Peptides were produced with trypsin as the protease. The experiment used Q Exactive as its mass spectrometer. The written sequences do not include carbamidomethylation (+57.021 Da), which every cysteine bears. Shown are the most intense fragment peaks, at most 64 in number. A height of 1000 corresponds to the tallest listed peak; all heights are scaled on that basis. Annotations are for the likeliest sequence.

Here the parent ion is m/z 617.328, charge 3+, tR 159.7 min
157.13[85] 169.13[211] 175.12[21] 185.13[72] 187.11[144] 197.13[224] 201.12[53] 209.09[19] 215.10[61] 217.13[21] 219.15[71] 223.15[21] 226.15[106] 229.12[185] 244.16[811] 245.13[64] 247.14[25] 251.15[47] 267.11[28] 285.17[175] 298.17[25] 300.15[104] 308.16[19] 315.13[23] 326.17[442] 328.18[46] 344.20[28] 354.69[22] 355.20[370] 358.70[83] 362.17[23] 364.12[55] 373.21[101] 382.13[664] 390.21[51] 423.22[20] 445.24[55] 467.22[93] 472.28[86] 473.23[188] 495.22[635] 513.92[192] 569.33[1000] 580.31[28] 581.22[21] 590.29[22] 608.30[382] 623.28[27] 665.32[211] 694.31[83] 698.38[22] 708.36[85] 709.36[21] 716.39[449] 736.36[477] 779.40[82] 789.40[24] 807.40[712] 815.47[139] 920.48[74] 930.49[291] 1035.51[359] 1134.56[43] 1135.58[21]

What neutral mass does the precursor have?
First m/z − 1.00728, then × 3: 1848.962 Da.

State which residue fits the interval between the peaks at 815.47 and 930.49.
Subtraction gives 115.02, which matches the residue mass of aspartate (D) (115.03).

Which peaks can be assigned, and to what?
int. AI-CO (157.13) | int. PV-CO (169.13) | int. AI (185.13) | y3++ (187.11) | int. PV (197.13) | int. ID-CO (201.12) | int. DV (215.10) | int. FP-CO (217.13) | int. VF-CO (219.15) | int. HL-CO (223.15) | y2-H2O+ (226.15) | int. ID (229.12) | y2+ (244.16) | int. FP (245.13) | int. VF (247.14) | int. HL (251.15) | int. EH (267.11) | y5++ (285.17) | int. AID (300.15) | int. PVE-H2O (308.16) | int. PVE (326.17) | int. IDV (328.18) | int. VFP (344.20) | y3-H2O+ (355.20) | y6++ (358.70) | int. DVF (362.17) | b3-H2O+ (364.12) | y3+ (373.21) | b3+ (382.13) | int. PVEP (423.22) | a4+ (467.22) | y4+ (472.28) | int. FPVE (473.23) | b4+ (495.22) | y5+ (569.33) | a5+ (580.31) | b5-H2O+ (590.29) | b5+ (608.30) | b6+ (665.32) | y6-H2O+ (698.38) | a7+ (708.36) | y6+ (716.39) | b7+ (736.36) | a8+ (779.40) | b8+ (807.40) | y7+ (815.47) | b9+ (920.48) | y8+ (930.49) | b10+ (1035.51)

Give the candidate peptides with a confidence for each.
1. DEHLIGAAIDVFPVEPK (near certain, 99%)